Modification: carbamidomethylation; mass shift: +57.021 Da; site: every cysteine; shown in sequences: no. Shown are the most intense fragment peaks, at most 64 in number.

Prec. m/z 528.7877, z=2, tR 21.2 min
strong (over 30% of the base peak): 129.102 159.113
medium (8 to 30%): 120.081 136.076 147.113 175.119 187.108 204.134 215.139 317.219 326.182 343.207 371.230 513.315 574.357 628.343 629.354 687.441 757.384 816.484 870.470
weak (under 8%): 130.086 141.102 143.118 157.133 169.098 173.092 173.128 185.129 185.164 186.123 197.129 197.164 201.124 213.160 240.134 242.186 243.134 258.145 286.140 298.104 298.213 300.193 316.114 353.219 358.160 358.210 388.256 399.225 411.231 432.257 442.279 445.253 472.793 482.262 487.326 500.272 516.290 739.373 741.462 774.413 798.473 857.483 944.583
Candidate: SVIEDAVPAR
Match confidence: secure
PTMs: none; Formula: C45H77N13O16; Calculated mass: 1055.5611 Da; Precursor mass error: -0.3 ppm; Explained intensity: 38%; Bonds covered: 7 of 9; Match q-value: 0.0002
Annotated peaks: a2 (159.113), b2-H2O (169.098), y1 (175.119), b2 (187.108), int(DAV) (286.140), int(EDA-H2O) (298.104), b3 (300.193), int(EDA) (316.114), y3-NH3 (326.182), y3 (343.207), int(IED) (358.160), y4 (442.279), y5 (513.315), y6 (628.343), y7-H2O (739.373), y7 (757.384), y8 (870.470)

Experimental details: The protease here was trypsin. Instrument = Q Exactive HF; fragmentation = HCD.